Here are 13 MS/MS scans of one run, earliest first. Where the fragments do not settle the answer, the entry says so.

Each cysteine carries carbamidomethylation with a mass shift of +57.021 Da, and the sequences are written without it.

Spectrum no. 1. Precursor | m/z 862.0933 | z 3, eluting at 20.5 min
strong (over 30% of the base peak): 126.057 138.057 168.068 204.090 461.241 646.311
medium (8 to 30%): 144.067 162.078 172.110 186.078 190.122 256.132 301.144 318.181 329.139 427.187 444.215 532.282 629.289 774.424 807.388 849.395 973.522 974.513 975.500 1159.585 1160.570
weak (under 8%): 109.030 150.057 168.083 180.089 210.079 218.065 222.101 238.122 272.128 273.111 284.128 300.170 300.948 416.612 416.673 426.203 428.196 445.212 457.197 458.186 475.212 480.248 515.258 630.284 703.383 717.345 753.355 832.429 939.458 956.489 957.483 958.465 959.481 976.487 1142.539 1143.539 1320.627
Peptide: not identified

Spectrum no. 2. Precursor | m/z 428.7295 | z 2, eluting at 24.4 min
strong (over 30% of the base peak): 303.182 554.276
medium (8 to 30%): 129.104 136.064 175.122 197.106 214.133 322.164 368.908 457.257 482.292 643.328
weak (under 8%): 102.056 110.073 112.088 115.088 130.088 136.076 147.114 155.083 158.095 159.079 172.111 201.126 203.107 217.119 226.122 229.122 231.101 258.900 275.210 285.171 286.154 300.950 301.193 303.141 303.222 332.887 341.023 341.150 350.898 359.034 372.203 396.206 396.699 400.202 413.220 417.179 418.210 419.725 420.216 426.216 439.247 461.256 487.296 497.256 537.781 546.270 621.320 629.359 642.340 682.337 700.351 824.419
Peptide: no confident match

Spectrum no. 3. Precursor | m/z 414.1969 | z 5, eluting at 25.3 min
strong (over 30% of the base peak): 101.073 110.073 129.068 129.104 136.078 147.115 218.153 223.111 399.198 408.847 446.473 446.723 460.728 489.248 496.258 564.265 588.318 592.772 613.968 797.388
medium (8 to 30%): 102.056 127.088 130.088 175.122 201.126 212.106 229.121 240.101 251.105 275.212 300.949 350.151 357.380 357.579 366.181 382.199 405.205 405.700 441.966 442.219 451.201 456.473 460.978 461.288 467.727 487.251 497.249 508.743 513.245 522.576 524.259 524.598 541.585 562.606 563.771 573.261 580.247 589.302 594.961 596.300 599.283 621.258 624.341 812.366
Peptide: no reliable match

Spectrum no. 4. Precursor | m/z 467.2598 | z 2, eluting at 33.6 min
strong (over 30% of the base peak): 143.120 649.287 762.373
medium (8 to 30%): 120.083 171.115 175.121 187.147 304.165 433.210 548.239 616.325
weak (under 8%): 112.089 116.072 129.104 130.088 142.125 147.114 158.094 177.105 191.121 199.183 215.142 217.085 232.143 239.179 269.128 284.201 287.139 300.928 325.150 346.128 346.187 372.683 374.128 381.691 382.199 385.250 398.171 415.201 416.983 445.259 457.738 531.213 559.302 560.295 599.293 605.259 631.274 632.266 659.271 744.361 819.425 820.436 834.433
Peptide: VAFGNVNGR
Conf.: very likely, 90%
Interpreted peaks:
ion	m/z
imm(R-NH3)	112.089
imm(F)	120.083
a(2)+	143.120
y(1)-NH3+	158.094
b(2)+	171.115
y(1)+	175.121
y(2)+	232.143
y(3)+	346.187
y(7)++	382.199
y(4)+	445.259
y(5)+	559.302
y(6)-NH3+	599.293
y(6)+	616.325
y(8)+	834.433
Likely also present: GLITDEER/2 at m/z 466.74, with b(3)+ 284.201, y(2)+ 304.165, b(4)+ 385.250, y(3)+ 433.210, y(4)+ 548.239, y(5)+ 649.287, y(6)+ 762.373

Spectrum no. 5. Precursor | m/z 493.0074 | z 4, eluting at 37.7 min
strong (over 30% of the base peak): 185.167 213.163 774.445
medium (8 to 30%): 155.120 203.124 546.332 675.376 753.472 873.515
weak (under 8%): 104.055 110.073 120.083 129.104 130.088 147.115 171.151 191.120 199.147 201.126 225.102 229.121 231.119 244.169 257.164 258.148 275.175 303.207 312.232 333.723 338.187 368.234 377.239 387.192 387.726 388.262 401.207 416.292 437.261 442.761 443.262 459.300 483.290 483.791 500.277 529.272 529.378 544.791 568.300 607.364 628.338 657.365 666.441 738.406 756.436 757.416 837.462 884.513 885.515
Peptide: no confident match

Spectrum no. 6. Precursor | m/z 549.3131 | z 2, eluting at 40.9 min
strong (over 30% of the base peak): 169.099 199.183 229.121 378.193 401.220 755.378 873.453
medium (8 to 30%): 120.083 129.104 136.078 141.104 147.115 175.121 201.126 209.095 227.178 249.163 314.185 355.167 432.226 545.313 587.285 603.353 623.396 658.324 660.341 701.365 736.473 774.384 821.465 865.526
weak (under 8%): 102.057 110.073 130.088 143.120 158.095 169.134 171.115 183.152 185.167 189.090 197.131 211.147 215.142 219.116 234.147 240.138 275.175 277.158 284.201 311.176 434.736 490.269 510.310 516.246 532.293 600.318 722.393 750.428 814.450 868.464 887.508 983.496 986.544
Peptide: YIVGNYIQK
Conf.: toss-up, 60%
Runners-up: something else (toss-up, 40%)
Interpreted peaks:
ion	m/z
y(1)-H2O+	129.104
y(1)-NH3+	130.088
imm(Y)	136.078
y(1)+	147.115
a(2)+	249.163
y(2)+	275.175
b(2)+	277.158
y(6)+	722.393
y(7)+	821.465
Likely also present: IDLPAADPER/2 at m/z 548.79, with y(1)+ 175.121, b(2)+ 229.121, y(3)+ 401.220, y(4)+ 516.246, y(5)+ 587.285, y(6)+ 658.324, y(7)+ 755.378, y(8)+ 868.464, y(9)+ 983.496

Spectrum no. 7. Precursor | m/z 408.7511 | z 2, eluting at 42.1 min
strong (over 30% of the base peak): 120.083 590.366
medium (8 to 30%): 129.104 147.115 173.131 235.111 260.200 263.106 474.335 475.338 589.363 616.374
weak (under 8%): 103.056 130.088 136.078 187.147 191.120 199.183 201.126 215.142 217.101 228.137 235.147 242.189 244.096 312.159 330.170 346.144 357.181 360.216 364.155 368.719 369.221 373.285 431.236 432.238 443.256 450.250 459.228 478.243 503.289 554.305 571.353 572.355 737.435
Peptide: TVENIIK
Conf.: toss-up, 60%
Runners-up: SLINEIK (long shot, 15%); something else (long shot, 25%)
Interpreted peaks (top candidate):
ion	m/z
y(1)-H2O+	129.104
y(1)-NH3+	130.088
y(1)+	147.115
a(2)+	173.131
b(2)+	201.126
y(2)-H2O+	242.189
y(2)+	260.200
b(3)-H2O+	312.159
b(3)+	330.170
int(ENI)	357.181
y(3)+	373.285
y(5)+	616.374

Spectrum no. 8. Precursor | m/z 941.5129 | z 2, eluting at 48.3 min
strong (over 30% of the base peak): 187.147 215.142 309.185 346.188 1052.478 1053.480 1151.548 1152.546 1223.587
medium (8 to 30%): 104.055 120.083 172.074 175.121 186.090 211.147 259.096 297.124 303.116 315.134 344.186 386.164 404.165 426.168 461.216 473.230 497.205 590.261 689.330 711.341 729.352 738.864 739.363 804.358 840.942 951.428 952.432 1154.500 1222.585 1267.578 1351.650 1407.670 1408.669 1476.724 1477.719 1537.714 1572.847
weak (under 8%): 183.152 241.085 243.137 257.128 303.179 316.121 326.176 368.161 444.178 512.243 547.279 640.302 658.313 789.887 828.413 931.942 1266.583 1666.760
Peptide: unknown

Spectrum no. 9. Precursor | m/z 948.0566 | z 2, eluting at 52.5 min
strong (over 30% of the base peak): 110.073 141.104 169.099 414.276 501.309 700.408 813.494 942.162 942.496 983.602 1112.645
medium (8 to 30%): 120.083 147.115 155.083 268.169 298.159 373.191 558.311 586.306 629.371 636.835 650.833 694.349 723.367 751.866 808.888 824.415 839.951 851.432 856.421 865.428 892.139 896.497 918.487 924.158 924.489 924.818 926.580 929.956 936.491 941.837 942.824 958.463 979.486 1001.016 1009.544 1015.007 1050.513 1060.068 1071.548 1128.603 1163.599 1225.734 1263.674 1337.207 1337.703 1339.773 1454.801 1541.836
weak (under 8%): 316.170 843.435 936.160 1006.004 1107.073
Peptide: no peptide assigned

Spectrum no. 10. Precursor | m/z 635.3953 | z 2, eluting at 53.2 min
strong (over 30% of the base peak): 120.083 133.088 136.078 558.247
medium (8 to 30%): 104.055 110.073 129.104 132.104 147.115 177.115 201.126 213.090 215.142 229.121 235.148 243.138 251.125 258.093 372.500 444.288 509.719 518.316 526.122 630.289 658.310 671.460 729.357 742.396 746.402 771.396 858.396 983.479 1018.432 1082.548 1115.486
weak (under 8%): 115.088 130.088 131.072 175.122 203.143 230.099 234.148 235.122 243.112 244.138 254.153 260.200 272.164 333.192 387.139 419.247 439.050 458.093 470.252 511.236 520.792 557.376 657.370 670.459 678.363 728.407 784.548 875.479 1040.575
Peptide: unidentified

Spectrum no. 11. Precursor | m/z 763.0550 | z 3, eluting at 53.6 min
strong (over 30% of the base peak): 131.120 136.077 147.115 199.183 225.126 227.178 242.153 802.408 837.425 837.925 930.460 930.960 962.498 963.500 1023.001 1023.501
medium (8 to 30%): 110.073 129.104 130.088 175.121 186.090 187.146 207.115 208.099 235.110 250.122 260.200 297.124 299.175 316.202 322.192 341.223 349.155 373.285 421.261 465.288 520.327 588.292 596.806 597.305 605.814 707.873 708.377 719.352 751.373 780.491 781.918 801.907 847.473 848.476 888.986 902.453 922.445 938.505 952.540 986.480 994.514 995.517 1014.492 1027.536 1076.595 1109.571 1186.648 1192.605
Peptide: unknown

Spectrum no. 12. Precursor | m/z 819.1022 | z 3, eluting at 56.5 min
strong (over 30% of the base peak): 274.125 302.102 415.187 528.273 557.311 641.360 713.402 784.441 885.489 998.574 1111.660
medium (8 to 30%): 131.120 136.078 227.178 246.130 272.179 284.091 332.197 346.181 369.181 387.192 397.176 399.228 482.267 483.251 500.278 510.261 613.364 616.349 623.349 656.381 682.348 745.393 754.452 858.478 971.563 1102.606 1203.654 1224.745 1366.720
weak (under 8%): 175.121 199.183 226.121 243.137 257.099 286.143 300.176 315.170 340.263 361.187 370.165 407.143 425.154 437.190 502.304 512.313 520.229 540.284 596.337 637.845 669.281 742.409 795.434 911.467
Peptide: no confident match

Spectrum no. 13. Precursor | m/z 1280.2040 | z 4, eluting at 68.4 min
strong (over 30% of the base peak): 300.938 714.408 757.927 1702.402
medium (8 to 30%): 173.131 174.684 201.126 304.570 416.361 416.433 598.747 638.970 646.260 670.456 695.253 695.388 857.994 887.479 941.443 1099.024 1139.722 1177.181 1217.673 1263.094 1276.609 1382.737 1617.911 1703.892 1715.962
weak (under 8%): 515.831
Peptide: no confident match

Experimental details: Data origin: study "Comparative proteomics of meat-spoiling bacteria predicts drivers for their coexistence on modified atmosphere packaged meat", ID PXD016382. Sample conditions: material: bacterial cells; medium: meat simulation medium; time: exponential growth phase. Enzyme used for proteolysis: trypsin. The measurements used Q Exactive HF-X as the mass spectrometer and HCD for fragmentation.